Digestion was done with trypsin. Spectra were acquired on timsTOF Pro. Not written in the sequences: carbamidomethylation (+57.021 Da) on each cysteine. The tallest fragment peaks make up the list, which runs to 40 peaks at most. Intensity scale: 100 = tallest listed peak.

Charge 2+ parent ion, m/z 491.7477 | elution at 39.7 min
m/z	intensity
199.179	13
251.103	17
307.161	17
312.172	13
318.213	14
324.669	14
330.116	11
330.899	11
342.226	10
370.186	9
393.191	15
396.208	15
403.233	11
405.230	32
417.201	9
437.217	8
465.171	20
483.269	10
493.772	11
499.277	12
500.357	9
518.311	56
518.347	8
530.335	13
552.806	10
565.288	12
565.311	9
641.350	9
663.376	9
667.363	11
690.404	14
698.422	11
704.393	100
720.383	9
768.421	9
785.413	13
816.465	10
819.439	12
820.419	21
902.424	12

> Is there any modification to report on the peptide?
No, none.

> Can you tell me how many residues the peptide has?
7 residues in total.

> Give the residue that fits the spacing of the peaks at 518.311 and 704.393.
With a residue mass of 186.079, tryptophan (W) matches the gap of 186.082.

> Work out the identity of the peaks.
y3 +VMR: 405.230
y4 +L: 518.311
y5 +W: 704.393
b3 +YDW: 465.171
a2: 251.103

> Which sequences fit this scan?
1. YDWLVMR	strong, 90%

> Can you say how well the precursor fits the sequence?
Error in ppm: +6.7 (calculated m/z 491.7444).

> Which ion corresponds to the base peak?
The peak at m/z 704.393 belongs to y5, i.e. the last 5 residues (WLVMR), charge 1+.

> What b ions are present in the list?
b3.